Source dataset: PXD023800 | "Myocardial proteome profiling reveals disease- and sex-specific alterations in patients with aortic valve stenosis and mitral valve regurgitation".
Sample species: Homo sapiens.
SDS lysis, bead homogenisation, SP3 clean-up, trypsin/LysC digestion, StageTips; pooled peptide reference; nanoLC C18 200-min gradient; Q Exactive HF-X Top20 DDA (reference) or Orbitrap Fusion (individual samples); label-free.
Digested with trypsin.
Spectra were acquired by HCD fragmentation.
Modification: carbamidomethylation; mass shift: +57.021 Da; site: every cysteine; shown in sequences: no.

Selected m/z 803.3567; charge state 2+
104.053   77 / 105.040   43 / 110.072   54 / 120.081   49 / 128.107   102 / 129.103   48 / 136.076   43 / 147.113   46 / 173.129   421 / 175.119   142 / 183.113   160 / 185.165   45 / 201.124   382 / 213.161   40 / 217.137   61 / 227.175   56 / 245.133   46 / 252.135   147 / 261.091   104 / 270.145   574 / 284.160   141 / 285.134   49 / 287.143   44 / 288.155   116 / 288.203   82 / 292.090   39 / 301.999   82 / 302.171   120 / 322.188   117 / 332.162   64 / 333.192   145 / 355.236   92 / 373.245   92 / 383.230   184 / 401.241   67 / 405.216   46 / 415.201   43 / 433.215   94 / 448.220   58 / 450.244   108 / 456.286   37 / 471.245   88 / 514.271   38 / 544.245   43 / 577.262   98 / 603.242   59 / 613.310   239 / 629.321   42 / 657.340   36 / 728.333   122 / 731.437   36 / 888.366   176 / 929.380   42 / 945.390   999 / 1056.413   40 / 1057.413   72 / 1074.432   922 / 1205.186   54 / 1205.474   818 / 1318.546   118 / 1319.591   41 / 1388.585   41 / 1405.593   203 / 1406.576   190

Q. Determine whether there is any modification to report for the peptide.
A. The answer is no.

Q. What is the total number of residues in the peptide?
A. Its length is 13 residues.

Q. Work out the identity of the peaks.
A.
104.053  immonium M
120.081  immonium F
136.076  immonium Y
173.129  a2
175.119  y1
183.113  b2-H2O
201.124  b2
217.137  LM-CO internal
245.133  LM internal
261.091  ME internal
270.145  b3-H2O
284.160  TSL-H2O internal
288.155  b3
302.171  TSL internal
322.188  y2
332.162  SLM internal
373.245  a4
383.230  b4-H2O
401.241  b4
433.215  y3-NH3
450.244  y3
514.271  b5-H2O
603.242  y9(2+)
613.310  y4
728.333  y5
888.366  y6
945.390  y7
1056.413  y8-H2O
1057.413  y8-NH3
1074.432  y8
1205.474  y9
1318.546  y10
1405.593  y11

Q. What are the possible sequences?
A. {"VTSLMEGCDYQFR": 0.99}

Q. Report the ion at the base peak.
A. The peak at m/z 945.390 belongs to y7, i.e. the last 7 residues (GCDYQFR), charge 1+.

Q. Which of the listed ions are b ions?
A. b2, b3 and b4.

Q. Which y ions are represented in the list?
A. y1, y2, y3, y4, y5, y6, y7, y8, y9, y10 and y11.

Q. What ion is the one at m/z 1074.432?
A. For m/z 1074.432, the assignment is y8: the last 8 residues (EGCDYQFR), charge 1+.